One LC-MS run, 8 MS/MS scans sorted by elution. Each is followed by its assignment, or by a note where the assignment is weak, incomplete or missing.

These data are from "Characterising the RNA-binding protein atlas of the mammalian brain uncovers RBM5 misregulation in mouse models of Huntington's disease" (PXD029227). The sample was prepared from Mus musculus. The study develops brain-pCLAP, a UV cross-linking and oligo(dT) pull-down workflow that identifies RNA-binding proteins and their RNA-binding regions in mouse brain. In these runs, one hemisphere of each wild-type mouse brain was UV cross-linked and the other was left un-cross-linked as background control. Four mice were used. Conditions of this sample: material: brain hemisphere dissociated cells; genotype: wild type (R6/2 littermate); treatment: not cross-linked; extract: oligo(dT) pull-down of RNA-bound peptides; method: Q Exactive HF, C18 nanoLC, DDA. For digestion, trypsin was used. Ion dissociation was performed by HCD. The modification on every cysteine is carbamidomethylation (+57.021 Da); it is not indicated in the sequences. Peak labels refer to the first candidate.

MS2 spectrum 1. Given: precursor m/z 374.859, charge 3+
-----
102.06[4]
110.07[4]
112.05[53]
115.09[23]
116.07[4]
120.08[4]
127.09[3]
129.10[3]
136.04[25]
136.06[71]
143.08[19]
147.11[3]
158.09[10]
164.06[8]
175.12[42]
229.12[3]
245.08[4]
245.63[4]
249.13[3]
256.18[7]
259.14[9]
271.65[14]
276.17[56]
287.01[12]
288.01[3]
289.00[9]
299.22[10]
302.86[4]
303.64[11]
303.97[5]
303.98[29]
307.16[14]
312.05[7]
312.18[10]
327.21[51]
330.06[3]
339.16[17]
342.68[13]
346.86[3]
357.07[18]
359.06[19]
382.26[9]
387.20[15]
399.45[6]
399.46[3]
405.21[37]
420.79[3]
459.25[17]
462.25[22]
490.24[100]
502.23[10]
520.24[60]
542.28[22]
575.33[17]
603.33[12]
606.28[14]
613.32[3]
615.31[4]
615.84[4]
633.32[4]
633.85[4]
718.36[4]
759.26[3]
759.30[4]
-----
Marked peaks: y1 (175.12), y2 (276.17), y3 (405.21), y4 (520.24), y5 (633.32), b2 (256.18), b3 (327.21), b4 (490.24), b4 2+ (245.63), b5 (603.33), b6 (718.36), y1-NH3 (158.09), y2-NH3 (259.14), y3-H2O (387.20), y4-H2O (502.23), y5-H2O (615.31), a3 (299.22), a4 (462.25), a5 (575.33), internal ID (229.12), internal DE (245.08), immonium E (102.06)
Peptide call: RVAM[Dioxidation]IDETR (probable, 90%)
Modifications: dioxidation on M4 | Formula: C44H79N15O17S | From protein: MICOS complex subunit Mic60 (Immt, Q8CAQ8)

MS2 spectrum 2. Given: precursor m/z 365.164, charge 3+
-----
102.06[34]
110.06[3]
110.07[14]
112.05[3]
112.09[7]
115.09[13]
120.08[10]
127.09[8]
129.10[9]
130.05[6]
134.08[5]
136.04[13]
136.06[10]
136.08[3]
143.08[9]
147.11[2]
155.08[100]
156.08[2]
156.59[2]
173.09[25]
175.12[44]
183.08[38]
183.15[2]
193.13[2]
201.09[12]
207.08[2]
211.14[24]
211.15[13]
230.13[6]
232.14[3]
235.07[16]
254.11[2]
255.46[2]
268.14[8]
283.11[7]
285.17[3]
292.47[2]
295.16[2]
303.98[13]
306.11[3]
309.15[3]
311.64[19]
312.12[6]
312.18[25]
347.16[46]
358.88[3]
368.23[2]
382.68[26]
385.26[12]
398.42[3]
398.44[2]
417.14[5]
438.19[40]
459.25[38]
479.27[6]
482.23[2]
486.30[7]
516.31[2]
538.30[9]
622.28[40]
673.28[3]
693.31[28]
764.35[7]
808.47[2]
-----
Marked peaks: y1 (175.12), y2 (312.18), y2 2+ (156.59), y3 (459.25), y3 2+ (230.13), y4 (622.28), y4 2+ (311.64), y5 (693.31), y5 2+ (347.16), y6 (764.35), y6 2+ (382.68), y6 3+ (255.46), b2 (201.09), y7-H2O 2+ (438.19), b2-H2O (183.08), b3-H2O (312.12), a1 (102.06), a2 (173.09), internal AA-CO (115.09), internal AA (143.08), internal AM[Dioxidation]-CO (207.08), internal AM[Dioxidation] (235.07), internal AAM[Dioxidation] (306.11), immonium H (110.07), immonium R-NH3 (112.09), immonium F (120.08)
Peptide call: EAEAAM[Dioxidation]FHR (probable, 90%)
Modifications: dioxidation on M6 | Formula: C45H68N14O16S | From protein: Isoform M1 of Pyruvate kinase PKM (Pkm, P52480-2)

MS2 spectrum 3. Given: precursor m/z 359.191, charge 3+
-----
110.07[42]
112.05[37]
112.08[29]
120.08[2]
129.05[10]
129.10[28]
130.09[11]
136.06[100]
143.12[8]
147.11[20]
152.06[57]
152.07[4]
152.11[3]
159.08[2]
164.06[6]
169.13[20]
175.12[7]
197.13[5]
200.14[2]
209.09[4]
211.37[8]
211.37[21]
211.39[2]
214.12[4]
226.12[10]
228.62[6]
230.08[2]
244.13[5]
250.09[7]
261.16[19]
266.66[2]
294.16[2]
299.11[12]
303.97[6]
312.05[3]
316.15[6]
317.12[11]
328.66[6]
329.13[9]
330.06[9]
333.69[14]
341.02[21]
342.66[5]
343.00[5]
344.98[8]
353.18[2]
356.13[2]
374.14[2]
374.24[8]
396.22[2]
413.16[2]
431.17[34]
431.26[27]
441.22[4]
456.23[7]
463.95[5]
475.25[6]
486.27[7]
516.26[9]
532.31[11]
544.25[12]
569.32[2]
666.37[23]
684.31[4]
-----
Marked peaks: y1 (147.11), y2 (261.16), y3 (374.24), y4 (431.26), y5 (532.31), y5 2+ (266.66), b2 (317.12), b3 (374.14), b4 (431.17), b5 (544.25), y1-H2O (129.10), y1-NH3 (130.09), y2-NH3 (244.13), b2-H2O (299.11), b3-H2O (356.13), b4-H2O (413.16), b7-H2O (684.31), b7-H2O 2+ (342.66), a5 (516.26), parent-H2O 3+ (353.18), immonium H (110.07)
Peptide call: H[Oxidation]YGGLTGLNK (likely, 75%)

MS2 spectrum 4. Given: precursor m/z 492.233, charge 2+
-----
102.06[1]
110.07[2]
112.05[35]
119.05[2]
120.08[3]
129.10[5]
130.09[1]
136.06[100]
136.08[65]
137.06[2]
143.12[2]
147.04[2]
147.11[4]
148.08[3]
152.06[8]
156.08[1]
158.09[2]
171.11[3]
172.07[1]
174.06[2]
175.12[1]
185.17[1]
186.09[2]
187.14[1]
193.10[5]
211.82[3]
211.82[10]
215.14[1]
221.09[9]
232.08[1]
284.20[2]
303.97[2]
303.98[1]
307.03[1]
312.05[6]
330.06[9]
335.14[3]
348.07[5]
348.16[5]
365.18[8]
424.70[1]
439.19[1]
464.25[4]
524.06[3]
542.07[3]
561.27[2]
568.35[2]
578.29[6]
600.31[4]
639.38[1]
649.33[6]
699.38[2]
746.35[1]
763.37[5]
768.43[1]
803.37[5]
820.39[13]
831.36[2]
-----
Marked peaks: y1 (147.11), y2 (365.18), y3 (464.25), y4 (578.29), y5 (649.33), y6 (763.37), y7 (820.39), b2 (221.09), b3 (335.14), y1-H2O (129.10), y1-NH3 (130.09), y2-NH3 (348.16), y4-NH3 (561.27), y6-NH3 (746.35), y7-NH3 (803.37), a2 (193.10), immonium Y (136.08)
Peptide call: YGNANVW[Dioxidation]K (probable, 90%)
Modifications: dioxidation on W7 | Formula: C44H62N12O14

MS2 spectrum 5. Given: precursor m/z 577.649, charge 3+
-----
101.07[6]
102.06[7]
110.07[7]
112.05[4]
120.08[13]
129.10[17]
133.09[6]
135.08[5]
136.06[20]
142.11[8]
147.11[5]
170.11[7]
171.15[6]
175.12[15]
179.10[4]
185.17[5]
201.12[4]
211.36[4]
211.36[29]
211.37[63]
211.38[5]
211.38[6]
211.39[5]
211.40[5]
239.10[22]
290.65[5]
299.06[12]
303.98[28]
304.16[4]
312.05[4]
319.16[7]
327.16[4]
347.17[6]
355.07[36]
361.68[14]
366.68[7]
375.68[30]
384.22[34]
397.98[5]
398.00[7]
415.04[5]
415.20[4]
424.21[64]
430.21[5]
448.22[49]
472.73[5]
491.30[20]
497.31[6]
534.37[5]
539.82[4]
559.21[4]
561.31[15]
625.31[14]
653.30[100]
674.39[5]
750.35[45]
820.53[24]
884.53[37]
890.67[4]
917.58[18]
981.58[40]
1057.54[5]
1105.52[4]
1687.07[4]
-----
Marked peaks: y1 (147.11), y4 (448.22), y5 (561.31), y6 (674.39), y8 (884.53), y9 (981.58), y9 2+ (491.30), y10 2+ (539.82), b7 (653.30), b7 2+ (327.16), b8 (750.35), b8 2+ (375.68), b9 2+ (424.21), b10 2+ (472.73), b11 (1057.54), y1-H2O (129.10), y4-CH4SO (384.22), y4-H2O (430.21), y5-CH4SO (497.31), y8-CH4SO (820.53), y9-CH4SO (917.58), b8-H2O 2+ (366.68), b9-H2O 2+ (415.20), a7 (625.31), internal PPLIL (534.37)
Peptide call: GDRGPP[Oxidation]GPPPLILPGM[Oxidation]K (possible, 40%); GDRGPP[Oxidation]GPPPLILP[Oxidation]GMK (unlikely, 30%)
These differ only in where the modification sits.

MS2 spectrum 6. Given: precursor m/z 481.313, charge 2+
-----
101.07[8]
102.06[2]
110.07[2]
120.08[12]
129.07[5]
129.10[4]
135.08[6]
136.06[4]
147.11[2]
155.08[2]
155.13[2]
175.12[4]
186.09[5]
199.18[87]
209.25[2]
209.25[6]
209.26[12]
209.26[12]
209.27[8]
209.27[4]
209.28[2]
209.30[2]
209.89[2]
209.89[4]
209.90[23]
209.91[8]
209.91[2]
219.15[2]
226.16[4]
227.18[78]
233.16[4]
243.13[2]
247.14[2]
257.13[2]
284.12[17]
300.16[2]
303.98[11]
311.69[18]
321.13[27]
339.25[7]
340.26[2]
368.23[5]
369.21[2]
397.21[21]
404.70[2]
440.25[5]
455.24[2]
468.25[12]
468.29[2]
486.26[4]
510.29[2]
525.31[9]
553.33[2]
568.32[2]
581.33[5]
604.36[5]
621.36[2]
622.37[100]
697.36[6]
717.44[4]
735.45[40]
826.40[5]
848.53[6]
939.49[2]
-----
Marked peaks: y1 (147.11), y5 (622.37), y5 2+ (311.69), y6 (735.45), y6 2+ (368.23), y7 (848.53), b2 (227.18), b3 (340.26), y1-H2O (129.10), a2 (199.18)
Peptide call: LILLKM[Dioxidation]AK (probable, 85%)
Modifications: dioxidation on M6 | Formula: C44H84N10O11S | From protein: Hexokinase HKDC1 (Hkdc1, Q91W97)

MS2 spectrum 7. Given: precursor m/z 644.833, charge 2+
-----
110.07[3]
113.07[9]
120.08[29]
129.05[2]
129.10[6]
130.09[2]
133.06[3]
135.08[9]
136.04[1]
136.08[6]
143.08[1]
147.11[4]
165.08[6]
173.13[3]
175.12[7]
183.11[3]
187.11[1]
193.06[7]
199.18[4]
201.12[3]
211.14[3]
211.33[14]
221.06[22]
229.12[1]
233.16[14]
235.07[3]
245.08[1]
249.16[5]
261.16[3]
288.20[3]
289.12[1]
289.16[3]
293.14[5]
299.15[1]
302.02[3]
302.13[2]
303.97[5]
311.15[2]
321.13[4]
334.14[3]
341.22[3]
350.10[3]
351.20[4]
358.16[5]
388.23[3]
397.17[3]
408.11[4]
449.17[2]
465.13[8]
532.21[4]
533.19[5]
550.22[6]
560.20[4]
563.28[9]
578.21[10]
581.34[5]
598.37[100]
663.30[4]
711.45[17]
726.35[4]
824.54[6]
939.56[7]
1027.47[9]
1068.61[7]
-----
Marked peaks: y1 (175.12), y2 (289.16), y3 (388.23), y5 (598.37), y6 (711.45), y7 (824.54), y8 (939.56), y9 (1068.61), b2 (221.06), b3 (350.10), b4 (465.13), b5 (578.21), y5-NH3 (581.34), b5-H2O (560.20), a2 (193.06), a5 (550.22), internal DL-CO (201.12), internal IP (211.14), internal DL (229.12), internal ED (245.08), internal EDL (358.16), internal M[Dioxidation]ED (408.11)
Peptide call: GM[Dioxidation]EDLIPLVNR (probable, 90%)
Modifications: dioxidation on M2 | Formula: C54H93N15O19S | From protein: Dynamin-1 (Dnm1, P39053)

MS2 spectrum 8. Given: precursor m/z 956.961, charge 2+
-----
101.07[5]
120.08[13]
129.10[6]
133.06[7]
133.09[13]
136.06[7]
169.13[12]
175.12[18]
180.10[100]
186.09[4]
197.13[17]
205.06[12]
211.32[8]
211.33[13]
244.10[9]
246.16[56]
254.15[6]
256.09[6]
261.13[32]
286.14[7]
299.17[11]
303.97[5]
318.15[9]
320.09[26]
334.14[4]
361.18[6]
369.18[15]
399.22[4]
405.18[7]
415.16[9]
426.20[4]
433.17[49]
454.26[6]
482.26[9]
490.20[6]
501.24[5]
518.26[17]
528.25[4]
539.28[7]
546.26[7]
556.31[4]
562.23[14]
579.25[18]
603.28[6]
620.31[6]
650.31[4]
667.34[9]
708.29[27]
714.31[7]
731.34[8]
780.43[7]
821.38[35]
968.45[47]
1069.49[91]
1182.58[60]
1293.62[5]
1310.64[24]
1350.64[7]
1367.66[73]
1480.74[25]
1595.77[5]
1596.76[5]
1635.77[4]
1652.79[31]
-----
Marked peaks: y1 (175.12), y2 (246.16), y3 (361.18), y4 (579.25), y5 (708.29), y6 (821.38), y7 (968.45), y8 (1069.49), y9 (1182.58), y10 (1310.64), y11 (1367.66), y12 (1480.74), y13 (1595.77), y14 (1652.79), b2 (261.13), b3 (318.15), b4 (433.17), b5 (546.26), b6 (603.28), b7 (731.34), y4-NH3 (562.23), y10-NH3 (1293.62), y11-NH3 (1350.64), y14-NH3 (1635.77), b2-CH4SO (197.13), b3-CH4SO (254.15), b4-CH4SO (369.18), b4-H2O (415.16), b5-CH4SO (482.26), b5-H2O (528.25), b6-CH4SO (539.28), b7-CH4SO (667.34), b7-NH3 (714.31), b8-CH4SO (780.43), a4 (405.18), a5 (518.26), internal GQ (186.09), internal M[Oxidation]G (205.06), internal GDL (286.14), internal LGQ (299.17), internal M[Oxidation]GD (320.09), immonium Q (101.07), immonium F (120.08), y13 13C (1596.76)
Peptide call: LM[Oxidation]GDLGQLTFLEW[Dioxidation]DAR (probable, 90%)
Modifications: oxidation on M2 and dioxidation on W13 | Formula: C84H129N21O28S | From protein: NADH dehydrogenase [ubiquinone] 1 alpha subcomplex subunit 9, mitochondrial (Ndufa9, Q9DC69)